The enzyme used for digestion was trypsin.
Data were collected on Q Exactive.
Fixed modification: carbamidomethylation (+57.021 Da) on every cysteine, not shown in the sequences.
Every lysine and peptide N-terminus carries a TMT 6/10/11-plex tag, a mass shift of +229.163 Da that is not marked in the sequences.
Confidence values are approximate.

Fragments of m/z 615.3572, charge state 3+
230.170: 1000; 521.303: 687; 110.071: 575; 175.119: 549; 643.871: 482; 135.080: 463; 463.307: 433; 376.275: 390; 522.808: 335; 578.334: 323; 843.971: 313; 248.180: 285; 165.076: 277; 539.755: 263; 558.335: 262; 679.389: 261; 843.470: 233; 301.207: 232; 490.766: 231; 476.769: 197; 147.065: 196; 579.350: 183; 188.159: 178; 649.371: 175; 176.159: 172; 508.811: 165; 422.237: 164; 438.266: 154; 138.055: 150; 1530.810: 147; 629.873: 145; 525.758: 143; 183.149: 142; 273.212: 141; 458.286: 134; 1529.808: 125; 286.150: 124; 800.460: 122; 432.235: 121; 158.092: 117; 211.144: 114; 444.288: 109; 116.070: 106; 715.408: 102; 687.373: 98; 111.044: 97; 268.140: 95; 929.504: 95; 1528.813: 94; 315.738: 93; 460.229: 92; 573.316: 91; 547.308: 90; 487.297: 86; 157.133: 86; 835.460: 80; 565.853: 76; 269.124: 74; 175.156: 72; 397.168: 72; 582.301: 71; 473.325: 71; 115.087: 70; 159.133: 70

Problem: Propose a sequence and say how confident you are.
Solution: AKQEELEAALQR (very high, 99%)

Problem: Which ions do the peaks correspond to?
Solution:
* 175.12 = y1
* 487.30 = y4
* 558.34 = y5
* 687.37 = y6
* 800.46 = y7
* 929.50 = y8
* 301.21 = b1
* 458.29 = b4++
* 522.81 = b5++
* 579.35 = b6++
* 643.87 = b7++
* 679.39 = b8++
* 158.09 = y1-NH3
* 286.15 = y2-NH3
* 273.21 = a1
* 230.17 = cleaved tag